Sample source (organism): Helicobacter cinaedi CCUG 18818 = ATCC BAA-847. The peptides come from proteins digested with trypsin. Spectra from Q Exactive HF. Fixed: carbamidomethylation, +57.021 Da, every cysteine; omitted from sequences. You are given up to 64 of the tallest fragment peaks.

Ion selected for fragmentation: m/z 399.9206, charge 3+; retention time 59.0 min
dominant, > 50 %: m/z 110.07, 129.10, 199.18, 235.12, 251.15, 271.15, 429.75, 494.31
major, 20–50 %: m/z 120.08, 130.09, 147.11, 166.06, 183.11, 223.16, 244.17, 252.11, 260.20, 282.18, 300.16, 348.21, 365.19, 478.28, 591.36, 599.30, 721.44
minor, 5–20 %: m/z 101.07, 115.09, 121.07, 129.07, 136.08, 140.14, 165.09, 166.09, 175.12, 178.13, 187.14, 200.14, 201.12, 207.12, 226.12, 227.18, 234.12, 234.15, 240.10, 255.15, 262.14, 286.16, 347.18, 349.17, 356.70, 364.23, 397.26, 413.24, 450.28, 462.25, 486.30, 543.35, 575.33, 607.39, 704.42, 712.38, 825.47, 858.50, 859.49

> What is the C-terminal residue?
The residue is lysine (K).

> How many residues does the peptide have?
A total of 10 residues.

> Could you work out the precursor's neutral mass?
Result 1196.740 Da; calc: (m/z − 1.00728) × 3.

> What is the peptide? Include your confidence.
ILLHNIPHIK, 99%

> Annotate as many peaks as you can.
147.11 is y1, 260.20 is y2, 397.26 is y3, 494.31 is y4, 607.39 is y5, 721.44 is y6, 858.50 is y7, 429.75 is y7 2+, 486.30 is y8 2+, 227.18 is b2, 591.36 is b5, 129.10 is y1-H2O, 130.09 is y1-NH3, 199.18 is a2, 348.21 is int(IPH), 364.23 is int(LLH), 365.19 is int(LHN), 462.25 is int(HNIP), 478.28 is int(LLHN), 110.07 is imm. H

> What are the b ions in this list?
b2 and b5.

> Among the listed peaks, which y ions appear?
y1, y2, y3, y4, y5, y6, y7 and y8.

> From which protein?
Aminodeoxyfutalosine synthase (mqnE, A0AAI8MKL7), residues 281 to 290.